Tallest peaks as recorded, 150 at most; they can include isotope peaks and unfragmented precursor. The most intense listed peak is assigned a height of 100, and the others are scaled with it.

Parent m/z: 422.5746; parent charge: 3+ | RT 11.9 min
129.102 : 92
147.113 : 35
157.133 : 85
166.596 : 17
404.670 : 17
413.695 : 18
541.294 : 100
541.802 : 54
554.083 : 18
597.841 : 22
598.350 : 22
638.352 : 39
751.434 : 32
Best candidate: ALSDKLEAYKK, 99%
Modifications: none
Formula: C57H96N14O18
Calculated mass: 1264.7027 Da
Precursor error: -0.6 ppm
Share of listed intensity explained: 74%
Measured neutral mass: 1264.702 Da
Order not fixed by the main ion series: S3-K5, E7-K10
Fragment ions:
| m/z | ion |
|---|---|
| 147.113 | y1 |
| 638.352 | y5 |
| 751.434 | y6 |
| 541.294 | y9++ |
| 597.841 | y10++ |
| 129.102 | y1-H2O |
| 157.133 | a2 |

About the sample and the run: Sampled organism(s): Eubacterium maltosivorans. Sample conditions: material: cells; medium: basal medium with 2.5 g/L peptone and 2.5 g/L yeast extract; time: late exponential phase. Digestion: trypsin. Measured on Orbitrap Exploris 480 (HCD).